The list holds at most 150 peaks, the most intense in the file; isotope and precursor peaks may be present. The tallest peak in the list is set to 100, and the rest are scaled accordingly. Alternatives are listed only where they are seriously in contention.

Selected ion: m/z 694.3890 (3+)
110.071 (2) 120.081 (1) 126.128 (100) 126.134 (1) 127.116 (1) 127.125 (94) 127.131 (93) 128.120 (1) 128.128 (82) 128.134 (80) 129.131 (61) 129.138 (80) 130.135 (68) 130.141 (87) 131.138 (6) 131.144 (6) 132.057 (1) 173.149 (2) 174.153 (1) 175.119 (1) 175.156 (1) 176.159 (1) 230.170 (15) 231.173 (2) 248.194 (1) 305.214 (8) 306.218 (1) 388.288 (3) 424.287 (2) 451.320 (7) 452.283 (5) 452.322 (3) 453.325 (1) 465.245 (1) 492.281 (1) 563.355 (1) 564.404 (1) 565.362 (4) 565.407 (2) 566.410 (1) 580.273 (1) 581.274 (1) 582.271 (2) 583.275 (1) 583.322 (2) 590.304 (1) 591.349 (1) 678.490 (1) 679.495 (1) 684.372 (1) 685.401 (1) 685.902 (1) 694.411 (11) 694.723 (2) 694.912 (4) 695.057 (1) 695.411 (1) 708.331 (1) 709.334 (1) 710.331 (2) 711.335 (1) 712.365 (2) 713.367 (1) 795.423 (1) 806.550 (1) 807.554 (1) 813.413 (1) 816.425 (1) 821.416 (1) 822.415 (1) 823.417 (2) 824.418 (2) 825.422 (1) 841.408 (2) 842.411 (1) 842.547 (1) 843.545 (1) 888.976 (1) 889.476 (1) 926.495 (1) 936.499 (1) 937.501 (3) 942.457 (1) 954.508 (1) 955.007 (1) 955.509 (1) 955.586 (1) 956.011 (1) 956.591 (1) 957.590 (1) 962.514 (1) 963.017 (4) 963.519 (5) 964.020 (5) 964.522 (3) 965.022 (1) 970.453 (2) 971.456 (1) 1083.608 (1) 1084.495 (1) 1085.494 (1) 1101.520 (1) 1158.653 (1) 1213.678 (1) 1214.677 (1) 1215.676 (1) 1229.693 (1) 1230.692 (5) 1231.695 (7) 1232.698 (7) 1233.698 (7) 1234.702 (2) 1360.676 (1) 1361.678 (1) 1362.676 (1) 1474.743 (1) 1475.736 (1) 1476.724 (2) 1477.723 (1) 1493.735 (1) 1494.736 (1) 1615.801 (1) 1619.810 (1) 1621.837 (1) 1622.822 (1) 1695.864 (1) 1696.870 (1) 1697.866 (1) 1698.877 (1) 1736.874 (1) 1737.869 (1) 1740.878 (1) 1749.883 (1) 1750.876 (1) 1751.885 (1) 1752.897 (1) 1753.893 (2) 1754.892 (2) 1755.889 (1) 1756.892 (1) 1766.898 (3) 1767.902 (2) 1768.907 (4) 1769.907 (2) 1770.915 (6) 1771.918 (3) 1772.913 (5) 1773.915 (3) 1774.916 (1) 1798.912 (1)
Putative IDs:
1) (+304.21)-FMEEENK(+304.21)NK(+304.21) (prob. 99%)
Mods: a TMTpro tag on the N-terminus, a TMTpro tag on K7 and a TMTpro tag on K9 | Theoretical neutral mass: 2080.1445 Da | Intensity explained: 80% | Bond coverage: 8 of 8 | Source protein: Filamin-A-interacting protein 1 (FILIP1, Q7Z7B0) | Taxon: Homo sapiens
Explained peaks:
451.32  y1
565.36  y2
685.40  y6^2
452.28  b1
583.32  b2
712.37  b3
841.41  b4
970.45  b5
1084.50  b6
424.29  a1
684.37  a3
813.41  a4
942.46  a5
120.08  immonium F
305.21  intact tag
126.13  tag reporter
126.13  tag reporter
127.13  tag reporter
127.13  tag reporter
128.13  tag reporter
128.13  tag reporter
129.13  tag reporter
129.14  tag reporter
130.14  tag reporter
130.14  tag reporter
131.14  tag reporter
131.14  tag reporter
306.22  intact tag+i
452.32  y1+i
453.33  y1+2i
685.90  y6^2+i
713.37  b3+i
842.41  b4+i
971.46  b5+i
1085.49  b6+i

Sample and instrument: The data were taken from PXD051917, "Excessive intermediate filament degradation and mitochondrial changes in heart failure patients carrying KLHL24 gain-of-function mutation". This sample is of Homo sapiens origin. Protease for the digest: trypsin. The spectra come from Orbitrap Exploris 480, and fragmentation was by HCD.